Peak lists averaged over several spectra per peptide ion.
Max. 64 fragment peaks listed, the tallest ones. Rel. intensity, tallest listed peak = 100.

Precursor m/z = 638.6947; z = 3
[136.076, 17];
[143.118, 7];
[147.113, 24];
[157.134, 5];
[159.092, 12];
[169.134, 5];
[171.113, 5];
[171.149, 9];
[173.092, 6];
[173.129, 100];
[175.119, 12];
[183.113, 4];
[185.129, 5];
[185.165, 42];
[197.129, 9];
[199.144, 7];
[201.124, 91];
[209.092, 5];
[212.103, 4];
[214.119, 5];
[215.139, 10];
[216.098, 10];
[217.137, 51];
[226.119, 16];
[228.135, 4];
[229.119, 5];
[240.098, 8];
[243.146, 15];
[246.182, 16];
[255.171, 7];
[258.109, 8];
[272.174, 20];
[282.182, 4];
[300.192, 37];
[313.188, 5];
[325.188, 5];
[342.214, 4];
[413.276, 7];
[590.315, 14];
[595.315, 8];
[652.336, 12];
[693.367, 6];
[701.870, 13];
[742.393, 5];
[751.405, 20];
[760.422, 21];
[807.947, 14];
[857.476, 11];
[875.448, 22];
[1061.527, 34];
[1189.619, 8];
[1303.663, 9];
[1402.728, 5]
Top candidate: SLVIVVNKWDGLSQEVK, almost certain
Mods: none; Calculated monoisotopic mass: 1913.0622 Da; From protein: GTPase Der (der, P0A6P5); Organism: Escherichia coli
Ions assigned: y1 at 147.113 | y2 at 246.182 | y5 at 590.315 | y7 at 760.422 | y8 at 875.448 | y9 at 1061.527 | y10 at 1189.619 | y10(2+) at 595.315 | y11 at 1303.663 | y11(2+) at 652.336 | y12 at 1402.728 | y12(2+) at 701.870 | y13(2+) at 751.405 | y14(2+) at 807.947 | y15(2+) at 857.476 | b2 at 201.124 | b3 at 300.192 | b4 at 413.276 | b2-H2O at 183.113 | b3-H2O at 282.182 | a2 at 173.129 | GL-CO internal at 143.118 | GL internal at 171.113 | VV-CO internal at 171.149 | VV internal at 199.144 | VN internal at 214.119 | SQ internal at 216.098 | EV internal at 229.119 | QE-H2O internal at 240.098 | NK internal at 243.146 | QE internal at 258.109 | VVN internal at 313.188 | VNK internal at 342.214 | Imm-W at 159.092

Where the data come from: Sample species: Escherichia coli. Precursors were fragmented using HCD.